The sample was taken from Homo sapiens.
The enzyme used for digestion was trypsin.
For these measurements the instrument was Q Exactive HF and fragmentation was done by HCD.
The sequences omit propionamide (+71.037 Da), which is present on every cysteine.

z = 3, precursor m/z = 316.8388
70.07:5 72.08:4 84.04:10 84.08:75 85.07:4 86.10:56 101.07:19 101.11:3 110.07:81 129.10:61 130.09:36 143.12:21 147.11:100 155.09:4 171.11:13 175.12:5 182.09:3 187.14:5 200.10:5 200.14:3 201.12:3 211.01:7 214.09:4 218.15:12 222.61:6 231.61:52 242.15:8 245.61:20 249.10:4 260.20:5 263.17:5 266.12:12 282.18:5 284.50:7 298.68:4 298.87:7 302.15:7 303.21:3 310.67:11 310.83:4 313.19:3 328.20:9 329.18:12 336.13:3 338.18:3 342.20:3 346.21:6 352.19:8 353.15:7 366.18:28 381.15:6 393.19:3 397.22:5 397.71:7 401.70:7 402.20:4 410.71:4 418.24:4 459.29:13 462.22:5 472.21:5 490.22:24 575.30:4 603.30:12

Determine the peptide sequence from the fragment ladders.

The precursor appears at m/z 316.8388 with charge 3+; its neutral mass is 947.495 Da.

y series, read from the C-terminus, starting from water plus a proton (19.018):
y1 147.11: +128.09 = K
y2 218.15: +71.04 = A
y3 346.21: +128.06 = Q
y4 459.29: +113.08 = L/I
Subtracting the last y ion from MH+: 489.21 = a gap (residues unknown)

The b series is read from the N-terminus and starts from a proton (1.007):
b2 266.12: +265.11 = tentatively H + Q, order unknown
b3 353.15: +87.03 = S
b4 490.22: +137.07 = H
b5 603.30: +113.08 = L/I
What is left from the last b ion to MH+ less water: 327.19 = a gap (residues unknown)

What the steps support is [265.11 Da]SHLQAK; they leave the rest open. L = Leu or Ile.

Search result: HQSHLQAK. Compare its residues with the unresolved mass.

265.11 Da is HQ, whose residues add up to 265.117.
Peptide mass: 947.494 Da (calculated).

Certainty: high, 99%
Fragment assignments: 147.11 y1 | 110.07 immonium H | 84.08 immonium K-NH3 | 129.10 y1-H2O | 86.10 immonium L/I | 130.09 y1-NH3 | 366.18 b6^2+ | 490.22 b4 | 245.61 b4^2+ | 101.07 immonium Q | 459.29 y4 | 266.12 b2 | 329.18 y3-NH3 | 603.30 b5 | 218.15 y2 | 84.04 immonium Q-NH3 | 328.20 y3-H2O | 242.15 internal LQ | 397.71 y7-NH3^2+ | 302.15 b5^2+ | 353.15 b3 | 401.70 b7^2+ | 346.21 y3 | 462.22 a4 | 472.21 b4-H2O | 397.22 y7-H2O^2+ | 200.10 internal QA | 575.30 a5 | 249.10 b2-NH3 | 310.83 parent-H2O^3+ | 298.68 y5^2+ | 342.20 y6^2+ | 201.12 y2-NH3 | 101.11 immonium K | 393.19 b7-NH3^2+ | 338.18 internal SHL | 313.19 internal LQA | 336.13 b3-NH3 | 200.14 y2-H2O